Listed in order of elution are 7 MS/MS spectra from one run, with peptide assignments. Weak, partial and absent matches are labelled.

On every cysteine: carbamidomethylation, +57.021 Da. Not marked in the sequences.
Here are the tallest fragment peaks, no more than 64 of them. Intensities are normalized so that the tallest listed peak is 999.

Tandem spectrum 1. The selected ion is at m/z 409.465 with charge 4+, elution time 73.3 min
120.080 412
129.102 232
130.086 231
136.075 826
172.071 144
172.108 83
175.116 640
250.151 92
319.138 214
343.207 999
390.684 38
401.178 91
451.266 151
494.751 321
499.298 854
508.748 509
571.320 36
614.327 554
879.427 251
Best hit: ERDEIHVHYLPAR, near certain
Modified residues: none
Backbone bonds with an ion: 6 of 12
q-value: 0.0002
Peak assignments:
120.080 412 ?
129.102 232 ?
130.086 231 ?
136.075 826 imm. Y
172.071 144 ?
172.108 83 y3(2+)
175.116 640 y1
250.151 92 ?
319.138 214 ?
343.207 999 y3
390.684 38 b6(2+)
401.178 91 b3
451.266 151 ?
494.751 321 ?
499.298 854 ?
508.748 509 b8(2+)
571.320 36 ?
614.327 554 ?
879.427 251 b7

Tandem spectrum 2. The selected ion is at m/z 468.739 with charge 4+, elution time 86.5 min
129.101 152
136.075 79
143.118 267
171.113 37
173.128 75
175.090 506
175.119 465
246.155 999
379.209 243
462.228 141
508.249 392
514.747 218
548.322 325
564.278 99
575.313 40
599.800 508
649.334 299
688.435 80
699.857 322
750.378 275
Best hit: AMGLTTVAVHSATDRDAR, very likely
Modified residues: none
Backbone bonds with an ion: 8 of 17
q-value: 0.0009
Peak assignments:
129.101 152 ?
136.075 79 ?
143.118 267 internal GL-CO
171.113 37 internal GL
173.128 75 ?
175.090 506 a2
175.119 465 y1
246.155 999 y2
379.209 243 ?
462.228 141 ?
508.249 392 ?
514.747 218 y9(2+)
548.322 325 ?
564.278 99 y10(2+)
575.313 40 ?
599.800 508 y11(2+)
649.334 299 y12(2+)
688.435 80 ?
699.857 322 y13(2+)
750.378 275 y14(2+)

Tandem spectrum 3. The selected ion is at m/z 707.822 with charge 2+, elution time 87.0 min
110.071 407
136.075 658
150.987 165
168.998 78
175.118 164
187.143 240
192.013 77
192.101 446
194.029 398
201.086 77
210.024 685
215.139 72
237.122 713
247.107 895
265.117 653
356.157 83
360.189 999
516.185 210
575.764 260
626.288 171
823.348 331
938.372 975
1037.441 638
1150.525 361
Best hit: YTLVDGHICHEA, near certain
Modified residues: only the fixed ones
Backbone bonds with an ion: 7 of 11
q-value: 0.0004
Peak assignments:
110.071 407 imm. H
136.075 658 imm. Y
150.987 165 ?
168.998 78 ?
175.118 164 ?
187.143 240 internal TL-CO
192.013 77 ?
192.101 446 ?
194.029 398 ?
201.086 77 y2-H2O
210.024 685 ?
215.139 72 internal TL
237.122 713 a2
247.107 895 b2-H2O
265.117 653 b2
356.157 83 y3
360.189 999 b3-H2O
516.185 210 y4
575.764 260 y10(2+)
626.288 171 y11(2+)
823.348 331 y7
938.372 975 y8
1037.441 638 y9
1150.525 361 y10

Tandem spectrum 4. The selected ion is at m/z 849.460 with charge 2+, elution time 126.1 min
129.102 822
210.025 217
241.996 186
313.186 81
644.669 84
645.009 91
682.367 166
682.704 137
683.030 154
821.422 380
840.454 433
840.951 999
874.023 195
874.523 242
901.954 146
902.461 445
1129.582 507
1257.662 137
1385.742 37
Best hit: QAIQKGGLEDLEQIR, toss-up; QAIQKGGIEDLEQIR, toss-up
Leucine and isoleucine cannot be told apart here.
Peak assignments (best match):
129.102 822 ?
210.025 217 ?
241.996 186 ?
313.186 81 b3
644.669 84 ?
645.009 91 ?
682.367 166 ?
682.704 137 ?
683.030 154 ?
821.422 380 ?
840.454 433 p-H2O(2+)
840.951 999 p-NH3(2+)
874.023 195 ?
874.523 242 ?
901.954 146 ?
902.461 445 y7
1129.582 507 y10
1257.662 137 y11
1385.742 37 y12

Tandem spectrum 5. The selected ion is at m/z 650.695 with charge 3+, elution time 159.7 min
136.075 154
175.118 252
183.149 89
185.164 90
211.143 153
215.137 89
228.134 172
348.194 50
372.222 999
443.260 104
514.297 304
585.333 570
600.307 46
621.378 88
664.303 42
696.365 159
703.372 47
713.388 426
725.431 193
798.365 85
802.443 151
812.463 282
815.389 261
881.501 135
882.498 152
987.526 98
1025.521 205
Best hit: ATSNEQLAPLIVQAAAPGAK, very likely
Modified residues: none
Backbone bonds with an ion: 8 of 19
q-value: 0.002
Peak assignments:
136.075 154 ?
175.118 252 ?
183.149 89 internal PL-CO
185.164 90 ?
211.143 153 internal PL
215.137 89 ?
228.134 172 internal VQ
348.194 50 ?
372.222 999 y4
443.260 104 y5
514.297 304 y6
585.333 570 y7
600.307 46 ?
621.378 88 ?
664.303 42 ?
696.365 159 y8-NH3
703.372 47 ?
713.388 426 y8
725.431 193 ?
798.365 85 b8-NH3
802.443 151 ?
812.463 282 y9
815.389 261 b8
881.501 135 ?
882.498 152 ?
987.526 98 ?
1025.521 205 b10

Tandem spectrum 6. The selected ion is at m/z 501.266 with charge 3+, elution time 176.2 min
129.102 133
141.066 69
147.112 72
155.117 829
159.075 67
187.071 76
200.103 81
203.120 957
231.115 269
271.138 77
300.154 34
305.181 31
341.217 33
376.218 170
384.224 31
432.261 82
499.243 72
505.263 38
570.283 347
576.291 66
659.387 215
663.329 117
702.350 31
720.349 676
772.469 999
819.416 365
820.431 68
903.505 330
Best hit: ADIAQAIVGSAEAASK, near certain
Modified residues: none
Backbone bonds with an ion: 12 of 15
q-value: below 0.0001
Peak assignments:
129.102 133 y1-H2O
141.066 69 ?
147.112 72 y1
155.117 829 ?
159.075 67 a2
187.071 76 b2
200.103 81 ?
203.120 957 ?
231.115 269 ?
271.138 77 internal AQA
300.154 34 b3
305.181 31 y3
341.217 33 internal AIVG
376.218 170 y4
384.224 31 internal IAQA
432.261 82 ?
499.243 72 b5
505.263 38 y5
570.283 347 b6
576.291 66 y6
659.387 215 ?
663.329 117 y7
702.350 31 ?
720.349 676 y8
772.469 999 ?
819.416 365 y9
820.431 68 ?
903.505 330 ?
Probable co-eluting peptide: VMLNLWVK (2+, m/z 501.79): b2 231.12, y3 432.26, y5 659.39, y6 772.47, y7 903.51

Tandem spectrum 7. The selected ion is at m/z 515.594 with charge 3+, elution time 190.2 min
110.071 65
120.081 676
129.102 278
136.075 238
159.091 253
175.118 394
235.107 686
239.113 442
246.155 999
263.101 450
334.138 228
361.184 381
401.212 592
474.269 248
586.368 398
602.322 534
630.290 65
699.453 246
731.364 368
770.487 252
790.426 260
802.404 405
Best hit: TGWDGILAEQLDAR, near certain
Modified residues: none
Backbone bonds with an ion: 8 of 13
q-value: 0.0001
Peak assignments:
110.071 65 ?
120.081 676 ?
129.102 278 ?
136.075 238 ?
159.091 253 imm. W
175.118 394 y1
235.107 686 ?
239.113 442 ?
246.155 999 y2
263.101 450 ?
334.138 228 ?
361.184 381 y3
401.212 592 ?
474.269 248 y4
586.368 398 ?
602.322 534 y5
630.290 65 b6
699.453 246 ?
731.364 368 y6
770.487 252 ?
790.426 260 ?
802.404 405 y7

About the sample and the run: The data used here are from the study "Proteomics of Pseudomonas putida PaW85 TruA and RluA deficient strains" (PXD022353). Species: Pseudomonas putida KT2440. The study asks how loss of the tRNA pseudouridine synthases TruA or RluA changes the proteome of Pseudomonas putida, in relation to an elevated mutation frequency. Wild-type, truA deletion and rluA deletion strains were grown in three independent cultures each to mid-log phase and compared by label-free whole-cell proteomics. The sample: strain: PaW85 (KT2440 isogenic); material: whole cells; genotype: rluA deletion; medium: M9 glucose + casamino acids; time: mid-log phase. The proteins underwent trypsin digestion. Note that the instrument was LTQ Orbitrap XL.